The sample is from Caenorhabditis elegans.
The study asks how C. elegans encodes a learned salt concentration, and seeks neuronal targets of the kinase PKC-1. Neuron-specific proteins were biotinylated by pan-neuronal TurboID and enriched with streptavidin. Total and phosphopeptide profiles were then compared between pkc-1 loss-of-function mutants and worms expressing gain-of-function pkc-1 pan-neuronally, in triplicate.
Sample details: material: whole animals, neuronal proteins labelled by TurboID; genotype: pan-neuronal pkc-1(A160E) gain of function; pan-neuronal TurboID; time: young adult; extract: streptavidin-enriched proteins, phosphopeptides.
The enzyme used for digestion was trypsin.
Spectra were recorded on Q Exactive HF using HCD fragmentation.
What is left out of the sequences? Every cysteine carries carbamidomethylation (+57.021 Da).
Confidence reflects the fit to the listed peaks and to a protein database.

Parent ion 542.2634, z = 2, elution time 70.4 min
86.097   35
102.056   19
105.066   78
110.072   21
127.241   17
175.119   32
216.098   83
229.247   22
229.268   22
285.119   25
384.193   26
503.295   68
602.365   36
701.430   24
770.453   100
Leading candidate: SQS(+79.97)VVSQIR
Estimated probability: 99%
Mods: phosphorylation on S3
Theoretical neutral mass: 1082.5121 Da
Share of listed intensity explained: 71%
Cleavages seen: 5 of 8
Precursor neutral mass: 1082.512 Da
Order not fixed by the main ion series: S1-Q2, S6-I8
Marked peaks:
| m/z | ion |
|---|---|
| 770.453 | y7-H3PO4 |
| 216.098 | b2 |
| 503.295 | y4 |
| 602.365 | y5 |
| 86.097 | imm L/I |
| 175.119 | y1 |
| 384.193 | b4-H3PO4 |
| 285.119 | b3-H3PO4 |
| 701.430 | y6 |